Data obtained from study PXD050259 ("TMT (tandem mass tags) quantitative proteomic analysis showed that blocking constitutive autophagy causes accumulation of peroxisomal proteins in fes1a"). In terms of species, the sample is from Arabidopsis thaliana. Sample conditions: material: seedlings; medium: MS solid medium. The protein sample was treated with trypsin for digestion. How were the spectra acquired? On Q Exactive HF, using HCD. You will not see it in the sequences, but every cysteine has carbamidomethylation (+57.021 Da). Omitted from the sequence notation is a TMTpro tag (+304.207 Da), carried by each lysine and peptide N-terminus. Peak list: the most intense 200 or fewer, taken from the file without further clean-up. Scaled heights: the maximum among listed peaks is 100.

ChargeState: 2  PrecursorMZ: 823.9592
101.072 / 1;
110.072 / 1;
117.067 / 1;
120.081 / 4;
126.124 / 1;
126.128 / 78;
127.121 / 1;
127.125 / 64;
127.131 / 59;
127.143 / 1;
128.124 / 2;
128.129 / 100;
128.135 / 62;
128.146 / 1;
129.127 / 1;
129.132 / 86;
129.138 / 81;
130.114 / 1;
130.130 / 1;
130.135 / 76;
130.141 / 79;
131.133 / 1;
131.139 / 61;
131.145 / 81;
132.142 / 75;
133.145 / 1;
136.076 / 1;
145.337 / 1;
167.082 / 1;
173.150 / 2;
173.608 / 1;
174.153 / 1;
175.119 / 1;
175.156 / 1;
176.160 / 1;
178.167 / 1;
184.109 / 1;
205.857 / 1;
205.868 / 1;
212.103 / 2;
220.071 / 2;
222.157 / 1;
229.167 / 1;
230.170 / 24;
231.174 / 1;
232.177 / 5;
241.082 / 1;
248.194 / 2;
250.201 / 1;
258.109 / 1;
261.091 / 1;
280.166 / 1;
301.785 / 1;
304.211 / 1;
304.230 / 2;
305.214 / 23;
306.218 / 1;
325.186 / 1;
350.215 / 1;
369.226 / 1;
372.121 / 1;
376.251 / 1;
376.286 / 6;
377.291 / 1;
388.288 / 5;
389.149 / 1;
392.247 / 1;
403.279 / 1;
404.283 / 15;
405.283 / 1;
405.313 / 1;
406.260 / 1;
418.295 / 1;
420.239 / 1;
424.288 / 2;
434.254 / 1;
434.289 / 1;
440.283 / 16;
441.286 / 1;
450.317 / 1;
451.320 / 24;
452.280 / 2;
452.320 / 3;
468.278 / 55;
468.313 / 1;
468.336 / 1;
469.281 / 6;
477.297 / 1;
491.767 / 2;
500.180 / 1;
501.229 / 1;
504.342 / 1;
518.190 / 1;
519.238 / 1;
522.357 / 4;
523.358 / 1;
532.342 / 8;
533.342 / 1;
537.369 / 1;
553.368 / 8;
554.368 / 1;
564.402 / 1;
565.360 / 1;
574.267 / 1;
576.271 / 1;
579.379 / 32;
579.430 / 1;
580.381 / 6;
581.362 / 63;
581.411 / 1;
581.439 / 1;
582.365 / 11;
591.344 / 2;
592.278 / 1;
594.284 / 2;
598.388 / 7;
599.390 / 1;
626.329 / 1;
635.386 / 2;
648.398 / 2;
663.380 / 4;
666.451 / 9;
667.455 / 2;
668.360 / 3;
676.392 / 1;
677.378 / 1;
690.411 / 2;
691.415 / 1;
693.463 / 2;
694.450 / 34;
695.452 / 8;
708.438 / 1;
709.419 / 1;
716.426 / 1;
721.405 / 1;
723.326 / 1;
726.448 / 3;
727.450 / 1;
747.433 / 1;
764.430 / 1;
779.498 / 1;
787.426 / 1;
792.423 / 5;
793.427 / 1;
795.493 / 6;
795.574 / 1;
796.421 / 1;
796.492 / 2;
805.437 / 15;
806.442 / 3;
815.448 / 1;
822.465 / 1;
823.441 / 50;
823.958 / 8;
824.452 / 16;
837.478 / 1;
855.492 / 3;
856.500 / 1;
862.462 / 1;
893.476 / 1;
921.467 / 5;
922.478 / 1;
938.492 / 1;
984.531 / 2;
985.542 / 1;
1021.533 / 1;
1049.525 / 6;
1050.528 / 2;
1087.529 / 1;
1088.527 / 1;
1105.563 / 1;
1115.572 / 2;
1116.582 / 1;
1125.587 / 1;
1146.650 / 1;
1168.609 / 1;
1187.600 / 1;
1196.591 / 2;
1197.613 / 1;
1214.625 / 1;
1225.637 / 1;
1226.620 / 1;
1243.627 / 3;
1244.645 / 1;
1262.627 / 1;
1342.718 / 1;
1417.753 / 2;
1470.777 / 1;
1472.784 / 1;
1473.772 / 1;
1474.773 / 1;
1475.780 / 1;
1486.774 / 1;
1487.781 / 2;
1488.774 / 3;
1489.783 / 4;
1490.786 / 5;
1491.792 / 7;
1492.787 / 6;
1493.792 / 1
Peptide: VQMEEQFK
Posterior probability: 99%
Modifications: only the fixed ones
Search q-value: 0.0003
Observed mass: 1645.904 Da
Residues whose order the peaks leave open: none
What each peak is: 128.129: tag reporter, 129.132: tag reporter, 129.138: tag reporter, 131.145: tag reporter, 130.141: tag reporter, 126.128: tag reporter, 130.135: tag reporter, 132.142: tag reporter, 127.125: tag reporter, 581.362: y2-NH3+, 128.135: tag reporter, 131.139: tag reporter, 127.131: tag reporter, 451.320: y1+, 305.214: cleaved tag, 404.283: b1+, 582.365: y2-NH3+ 13C, 532.342: b2+, 823.958: precursor++, 598.388: y2+, 376.286: a1+, 1049.525: b6+, 580.381: y2-H2O+, 792.423: b4+, 921.467: b5+, 120.081: F immonium, 663.380: b3+, 726.448: y3+, 855.492: y4+, 452.320: y1+ 13C, 1243.627: y7+, 1115.572: y6+, 128.124: tag reporter, 984.531: y5+, 1196.591: b7+, 635.386: a3+, 1050.528: b6+ 13C, 130.130: tag reporter, 129.127: tag reporter, 599.390: y2+ 13C, 127.121: tag reporter, 133.145: tag reporter, 793.427: b4+ 13C, 893.476: a5+, 922.478: b5+ 13C, 709.419: y3-NH3+, 764.430: a4+, 126.124: tag reporter, 306.218: cleaved tag 13C, 504.342: a2+, 405.283: b1+ 13C, 856.500: y4+ 13C, 533.342: b2+ 13C, 985.542: y5+ 13C, 131.133: tag reporter, 727.450: y3+ 13C, 101.072: Q immonium, 389.149: int. QME, 708.438: y3-H2O+, 1021.533: a6+, 518.190: int. QMEE, 377.291: a1+ 13C, 837.478: y4-H2O+, 815.448: precursor-NH3++, 1116.582: y6+ 13C, 434.289: y1-NH3+